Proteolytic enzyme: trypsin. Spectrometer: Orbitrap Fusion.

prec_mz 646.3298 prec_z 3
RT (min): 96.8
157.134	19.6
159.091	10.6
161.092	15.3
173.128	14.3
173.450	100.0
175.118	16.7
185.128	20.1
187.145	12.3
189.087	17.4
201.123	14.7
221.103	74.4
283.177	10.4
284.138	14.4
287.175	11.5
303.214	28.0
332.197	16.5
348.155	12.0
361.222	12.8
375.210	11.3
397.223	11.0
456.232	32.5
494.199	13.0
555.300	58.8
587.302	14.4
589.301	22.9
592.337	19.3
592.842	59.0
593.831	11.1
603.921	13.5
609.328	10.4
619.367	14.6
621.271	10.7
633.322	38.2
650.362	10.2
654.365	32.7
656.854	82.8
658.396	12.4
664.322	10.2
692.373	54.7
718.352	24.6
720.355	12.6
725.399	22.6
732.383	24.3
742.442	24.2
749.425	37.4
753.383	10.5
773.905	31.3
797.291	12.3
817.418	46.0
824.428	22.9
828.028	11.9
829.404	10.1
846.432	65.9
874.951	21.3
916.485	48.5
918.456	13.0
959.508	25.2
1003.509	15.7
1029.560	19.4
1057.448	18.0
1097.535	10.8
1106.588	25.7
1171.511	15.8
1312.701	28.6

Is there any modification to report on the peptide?
Modifications to report: none.

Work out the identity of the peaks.
- Imm-W, 159.091
- a(2), 161.092
- y(1), 175.118
- b(2), 189.087
- y(2), 303.214
- int. PWI, 397.223
- y(5), 589.301
- y(11)(2+), 656.854
- y(12)(2+), 692.373
- y(6), 718.352
- y(13)(2+), 773.905
- y(7), 817.418
- y(14)(2+), 824.428
- y(15)(2+), 874.951
- y(8), 916.485
- y(9), 1029.560
- y(11), 1312.701

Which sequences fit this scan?
TSTTYAPWIVVEGNDKR - 99%

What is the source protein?
Polyphosphate:AMP phosphotransferase (pap, A0ABV1DF90, Enterocloster hominis), residues 460 to 476.

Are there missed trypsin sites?
The missed-cleavage count is 1, with no cut after K16.

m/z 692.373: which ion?
m/z 692.373 corresponds to y(12)(2+), i.e. the last 12 residues (APWIVVEGNDKR), charge 2+.